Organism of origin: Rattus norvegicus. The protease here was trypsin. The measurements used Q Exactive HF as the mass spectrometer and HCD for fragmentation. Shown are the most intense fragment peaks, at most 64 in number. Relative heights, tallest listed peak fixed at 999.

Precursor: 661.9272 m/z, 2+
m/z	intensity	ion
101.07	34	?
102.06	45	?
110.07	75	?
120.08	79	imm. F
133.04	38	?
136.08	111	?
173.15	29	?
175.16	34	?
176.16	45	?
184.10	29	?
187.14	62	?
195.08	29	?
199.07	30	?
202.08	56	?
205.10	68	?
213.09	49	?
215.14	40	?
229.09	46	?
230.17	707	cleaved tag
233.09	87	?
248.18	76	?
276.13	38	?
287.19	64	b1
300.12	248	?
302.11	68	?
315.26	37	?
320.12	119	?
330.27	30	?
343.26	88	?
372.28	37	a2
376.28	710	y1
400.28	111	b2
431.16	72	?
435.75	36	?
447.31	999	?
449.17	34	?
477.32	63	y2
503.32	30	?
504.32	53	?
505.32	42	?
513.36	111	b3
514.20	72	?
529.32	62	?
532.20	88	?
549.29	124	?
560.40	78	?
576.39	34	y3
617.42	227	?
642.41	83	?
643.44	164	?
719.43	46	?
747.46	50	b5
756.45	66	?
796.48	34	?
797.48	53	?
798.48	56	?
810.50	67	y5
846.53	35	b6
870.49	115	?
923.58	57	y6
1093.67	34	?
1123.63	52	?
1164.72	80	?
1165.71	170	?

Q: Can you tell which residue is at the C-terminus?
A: K, that is, lysine.

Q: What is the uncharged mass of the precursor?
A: Take the m/z, subtract 1.00728, multiply what remains by 2, and you get 1321.840 Da.

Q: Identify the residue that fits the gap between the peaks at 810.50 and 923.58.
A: A gap of 113.08 fits leucine or isoleucine (L/I), residue mass 113.08.

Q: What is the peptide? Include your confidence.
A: [TMT6plex]-GLLFSVTK[TMT6plex]
Confidence: very strong, 98%
Next best: nothing close